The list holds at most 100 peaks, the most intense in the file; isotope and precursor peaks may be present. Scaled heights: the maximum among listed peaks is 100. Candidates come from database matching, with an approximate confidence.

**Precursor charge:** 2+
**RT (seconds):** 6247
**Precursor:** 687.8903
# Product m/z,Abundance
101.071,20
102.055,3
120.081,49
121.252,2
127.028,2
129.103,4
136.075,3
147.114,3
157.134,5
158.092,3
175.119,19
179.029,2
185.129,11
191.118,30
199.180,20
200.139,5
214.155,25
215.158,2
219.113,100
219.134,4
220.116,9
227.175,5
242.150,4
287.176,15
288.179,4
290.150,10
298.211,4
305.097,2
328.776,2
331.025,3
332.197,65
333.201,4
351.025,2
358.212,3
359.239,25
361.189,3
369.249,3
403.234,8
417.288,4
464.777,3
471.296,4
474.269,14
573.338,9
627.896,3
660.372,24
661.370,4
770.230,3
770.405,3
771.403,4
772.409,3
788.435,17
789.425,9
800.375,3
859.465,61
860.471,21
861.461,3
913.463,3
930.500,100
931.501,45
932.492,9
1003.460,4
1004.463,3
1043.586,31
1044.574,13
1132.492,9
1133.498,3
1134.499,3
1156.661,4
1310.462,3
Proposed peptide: FALIAAQSVDAIR
Assignment confidence: very high
Modified residues: none; Share of listed intensity explained: 79%; From protein: 4-hydroxy-3-methylbut-2-en-1-yl diphosphate synthase (flavodoxin) (ispG, O25342); Protein positions: 89-101; Organism: Helicobacter pylori; Observed mass: 1373.766 Da
Interpreted peaks: y(1) (175.119); y(3) (359.239); y(4) (474.269); y(5) (573.338); y(6) (660.372); y(7) (788.435); y(8) (859.465); y(9) (930.500); y(10) (1043.586); y(11) (1156.661); b(2) (219.113); b(3) (332.197); y(1)-NH3 (158.092); y(7)-H2O (770.405); y(7)-NH3 (771.403); y(9)-NH3 (913.463); a(2) (191.118); int. AL-CO (157.134); int. AL (185.129); int. LI-CO (199.180); int. LI (227.175); int. ALI (298.211); int. ALIA (369.249); Imm-Q (101.071); Imm-F (120.081); b(2) iso1 (220.116); b(3) iso1 (333.201); y(6) iso1 (661.370); y(7)-NH3 iso1 (772.409); y(8) iso1 (860.471); y(9) iso1 (931.501)

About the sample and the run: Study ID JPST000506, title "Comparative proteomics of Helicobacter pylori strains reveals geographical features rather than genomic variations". Sample details: organism: Helicobacter pylori. The proteins underwent trypsin digestion.